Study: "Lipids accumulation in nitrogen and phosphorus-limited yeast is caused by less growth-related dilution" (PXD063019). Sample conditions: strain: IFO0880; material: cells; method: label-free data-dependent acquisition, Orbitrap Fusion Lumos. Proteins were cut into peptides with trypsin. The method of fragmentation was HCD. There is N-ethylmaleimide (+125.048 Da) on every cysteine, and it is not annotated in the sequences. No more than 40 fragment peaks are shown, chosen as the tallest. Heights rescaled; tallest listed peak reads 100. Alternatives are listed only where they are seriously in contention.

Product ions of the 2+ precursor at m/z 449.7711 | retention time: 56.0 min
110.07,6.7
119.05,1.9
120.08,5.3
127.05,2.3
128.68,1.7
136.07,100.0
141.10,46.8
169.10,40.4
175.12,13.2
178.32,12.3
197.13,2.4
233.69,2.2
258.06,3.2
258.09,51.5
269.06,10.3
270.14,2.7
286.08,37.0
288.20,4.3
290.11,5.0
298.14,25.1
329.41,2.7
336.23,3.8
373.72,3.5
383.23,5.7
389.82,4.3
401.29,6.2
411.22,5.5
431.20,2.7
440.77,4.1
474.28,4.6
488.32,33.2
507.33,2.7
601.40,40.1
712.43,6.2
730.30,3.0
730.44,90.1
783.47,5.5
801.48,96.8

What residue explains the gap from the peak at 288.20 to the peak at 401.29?
The gap is 113.09, which matches leucine or isoleucine (L/I), residue mass 113.08.

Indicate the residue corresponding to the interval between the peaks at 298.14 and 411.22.
Here the gap is 113.08, a match for leucine or isoleucine (L/I) with its residue mass of 113.08.

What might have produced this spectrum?
PAELSILR
Estimated probability: 0.99
Runners-up: nothing close

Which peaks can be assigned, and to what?
801.48,y7
730.44,y6
141.10,a2
169.10,b2
601.40,y5
488.32,y4
298.14,b3
175.12,y1
401.29,y3
712.43,y6-18
383.23,a4
411.22,b4
783.47,y7-18
288.20,y2
440.77,p-18^2
270.14,a3

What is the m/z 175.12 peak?
The signal at m/z 175.12 is annotated y1: the last residue (R), charge 1+.